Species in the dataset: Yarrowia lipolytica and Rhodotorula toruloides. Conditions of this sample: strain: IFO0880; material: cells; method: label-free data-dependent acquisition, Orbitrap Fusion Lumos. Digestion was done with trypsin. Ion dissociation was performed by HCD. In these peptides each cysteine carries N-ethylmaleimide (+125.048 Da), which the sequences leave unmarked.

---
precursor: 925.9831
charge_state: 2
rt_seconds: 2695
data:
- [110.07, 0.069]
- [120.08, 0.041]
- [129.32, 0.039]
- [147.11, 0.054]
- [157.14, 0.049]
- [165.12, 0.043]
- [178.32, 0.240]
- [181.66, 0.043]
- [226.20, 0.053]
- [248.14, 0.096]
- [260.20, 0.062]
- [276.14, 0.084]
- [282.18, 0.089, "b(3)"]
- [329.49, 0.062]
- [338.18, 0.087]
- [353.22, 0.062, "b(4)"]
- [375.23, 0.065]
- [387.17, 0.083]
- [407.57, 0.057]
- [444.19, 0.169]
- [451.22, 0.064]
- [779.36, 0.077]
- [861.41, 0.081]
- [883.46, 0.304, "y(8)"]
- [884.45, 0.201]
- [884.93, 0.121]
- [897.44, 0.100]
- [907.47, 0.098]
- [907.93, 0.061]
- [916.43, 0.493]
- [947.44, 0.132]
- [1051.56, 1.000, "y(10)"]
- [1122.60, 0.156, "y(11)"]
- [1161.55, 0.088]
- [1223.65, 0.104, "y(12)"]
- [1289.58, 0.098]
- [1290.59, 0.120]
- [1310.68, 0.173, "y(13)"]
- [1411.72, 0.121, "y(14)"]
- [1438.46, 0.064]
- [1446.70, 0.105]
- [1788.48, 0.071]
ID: APIASTSTAPAPPSDAQLR
Estimated probability: 0.90
PTMs: none; Calculated mass: 1849.9534 Da; Precursor mass error: -0.9 ppm; Cleavages seen: 8 of 18; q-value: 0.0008